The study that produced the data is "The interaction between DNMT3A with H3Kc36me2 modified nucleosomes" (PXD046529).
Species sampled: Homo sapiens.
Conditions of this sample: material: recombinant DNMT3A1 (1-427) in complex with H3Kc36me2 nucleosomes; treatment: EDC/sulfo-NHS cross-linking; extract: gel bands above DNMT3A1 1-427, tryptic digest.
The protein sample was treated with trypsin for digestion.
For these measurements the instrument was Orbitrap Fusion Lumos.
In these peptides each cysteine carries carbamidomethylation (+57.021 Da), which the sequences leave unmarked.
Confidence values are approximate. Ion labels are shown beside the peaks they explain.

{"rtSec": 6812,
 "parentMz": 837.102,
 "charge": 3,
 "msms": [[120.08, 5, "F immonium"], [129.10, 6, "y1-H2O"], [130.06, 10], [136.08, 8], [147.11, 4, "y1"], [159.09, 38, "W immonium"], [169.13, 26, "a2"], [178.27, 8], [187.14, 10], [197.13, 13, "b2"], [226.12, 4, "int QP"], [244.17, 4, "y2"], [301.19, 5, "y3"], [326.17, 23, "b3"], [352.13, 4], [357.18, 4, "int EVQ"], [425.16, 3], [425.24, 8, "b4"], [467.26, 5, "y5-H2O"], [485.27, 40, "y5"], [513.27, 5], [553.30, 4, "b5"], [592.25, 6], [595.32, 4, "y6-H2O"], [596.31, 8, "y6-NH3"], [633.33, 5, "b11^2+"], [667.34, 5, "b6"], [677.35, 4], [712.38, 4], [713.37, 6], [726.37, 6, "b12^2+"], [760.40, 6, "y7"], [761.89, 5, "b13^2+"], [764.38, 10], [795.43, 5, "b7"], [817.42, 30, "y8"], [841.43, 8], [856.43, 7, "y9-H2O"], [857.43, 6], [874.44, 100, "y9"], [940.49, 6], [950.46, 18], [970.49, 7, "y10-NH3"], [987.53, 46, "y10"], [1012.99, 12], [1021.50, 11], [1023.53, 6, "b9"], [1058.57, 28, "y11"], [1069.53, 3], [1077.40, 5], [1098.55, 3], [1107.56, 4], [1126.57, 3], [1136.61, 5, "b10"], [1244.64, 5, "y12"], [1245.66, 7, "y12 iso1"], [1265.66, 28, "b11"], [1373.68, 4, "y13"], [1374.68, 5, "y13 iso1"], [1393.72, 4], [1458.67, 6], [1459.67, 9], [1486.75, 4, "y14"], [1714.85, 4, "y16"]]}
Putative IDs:
* [Delta:H(2)C(2)]-AVEVQNKPMIEWALGGFQPSGPK - moderate